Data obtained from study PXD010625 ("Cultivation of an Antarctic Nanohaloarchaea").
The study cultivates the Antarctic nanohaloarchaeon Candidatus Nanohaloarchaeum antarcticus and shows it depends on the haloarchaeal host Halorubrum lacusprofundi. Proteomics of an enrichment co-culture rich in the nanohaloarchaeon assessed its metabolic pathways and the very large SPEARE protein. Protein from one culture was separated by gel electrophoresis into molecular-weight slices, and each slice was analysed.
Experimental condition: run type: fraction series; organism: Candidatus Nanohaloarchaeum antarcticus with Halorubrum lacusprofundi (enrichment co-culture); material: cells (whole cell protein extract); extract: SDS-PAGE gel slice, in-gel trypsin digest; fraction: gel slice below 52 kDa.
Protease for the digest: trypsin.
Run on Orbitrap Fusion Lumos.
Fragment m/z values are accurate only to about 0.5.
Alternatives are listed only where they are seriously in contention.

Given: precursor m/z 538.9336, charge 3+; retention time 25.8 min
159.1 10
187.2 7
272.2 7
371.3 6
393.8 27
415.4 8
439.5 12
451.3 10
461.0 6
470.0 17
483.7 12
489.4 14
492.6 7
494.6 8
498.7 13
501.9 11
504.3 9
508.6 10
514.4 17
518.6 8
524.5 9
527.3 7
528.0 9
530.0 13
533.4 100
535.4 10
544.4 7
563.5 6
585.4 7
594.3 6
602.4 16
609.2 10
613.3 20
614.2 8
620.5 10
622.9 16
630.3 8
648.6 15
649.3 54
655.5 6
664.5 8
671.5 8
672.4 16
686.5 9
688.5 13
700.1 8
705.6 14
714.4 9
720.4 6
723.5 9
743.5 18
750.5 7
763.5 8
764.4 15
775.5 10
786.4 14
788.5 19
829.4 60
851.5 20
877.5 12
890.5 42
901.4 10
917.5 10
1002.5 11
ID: RDELVTDHDYVPR [0.99]
PTMs: none
Chemical formula: C69H107N21O24
Backbone bonds with an ion: 6 of 12
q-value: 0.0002
Observed mass: 1613.779 Da
Annotation:
371.3  y3
393.8  y6(2+)
415.4  b7(2+)
451.3  y7(2+)
483.7  b8(2+)
501.9  y8(2+)
514.4  b4
585.4  a5
613.3  b5
614.2  b5 isotope
622.9  b10(2+)
649.3  y5
672.4  y11(2+) or b11(2+)
714.4  b6
786.4  y6
829.4  b7
901.4  y7
1002.5  y8